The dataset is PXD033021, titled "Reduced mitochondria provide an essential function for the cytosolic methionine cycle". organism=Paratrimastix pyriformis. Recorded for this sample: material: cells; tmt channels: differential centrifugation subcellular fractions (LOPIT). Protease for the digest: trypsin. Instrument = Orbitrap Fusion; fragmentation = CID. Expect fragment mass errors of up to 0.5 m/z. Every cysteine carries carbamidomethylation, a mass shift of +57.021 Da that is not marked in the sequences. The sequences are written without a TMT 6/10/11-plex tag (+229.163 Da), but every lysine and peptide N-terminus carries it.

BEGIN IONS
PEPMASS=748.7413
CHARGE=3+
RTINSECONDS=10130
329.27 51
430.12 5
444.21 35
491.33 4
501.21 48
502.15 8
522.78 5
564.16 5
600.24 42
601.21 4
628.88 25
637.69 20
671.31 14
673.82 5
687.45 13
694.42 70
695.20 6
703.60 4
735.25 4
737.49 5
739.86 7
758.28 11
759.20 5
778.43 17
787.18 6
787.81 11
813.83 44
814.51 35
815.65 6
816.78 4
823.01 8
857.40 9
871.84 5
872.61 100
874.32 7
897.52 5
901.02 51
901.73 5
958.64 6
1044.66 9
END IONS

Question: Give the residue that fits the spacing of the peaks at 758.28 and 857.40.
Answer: The match is valine (V): gap 99.12, residue mass 99.07.

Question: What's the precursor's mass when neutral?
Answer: M = (m/z − 1.00728) × 3 = 2243.202 Da.

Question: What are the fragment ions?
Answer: 329.27: y3 +PGR, 444.21: y4 +D, 501.21: y5 +G, 600.24: y6 +V, 671.31: y7 +A, 758.28: y8 +S, 857.40: y9 +V, 687.45: b4, 897.52: b6 +PL, 1044.66: b7 +F, 637.69: b9^2 +TE, 694.42: b10^2 +L, 787.81: b12^2 +VS, 823.01: b13^2 +A, 872.61: b14^2 +V, 901.02: b15^2 +G, 958.64: b16^2 +D, 628.88: b9-H2O^2, 778.43: b12-H2O^2, 813.83: b13-H2O^2, 502.15: y5 M+1, 601.21: y6 M+1, 759.20: y8 M+1

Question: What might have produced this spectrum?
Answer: ENLTPLFTELVSAVGDPGR 99%

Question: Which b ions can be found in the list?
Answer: b4, b6, b7, b9, b10, b12, b13, b14, b15 and b16.

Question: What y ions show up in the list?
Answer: y3, y4, y5, y6, y7, y8 and y9.

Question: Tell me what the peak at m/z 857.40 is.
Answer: It is y9 at m/z 857.40: the last 9 residues (VSAVGDPGR), charge 1+.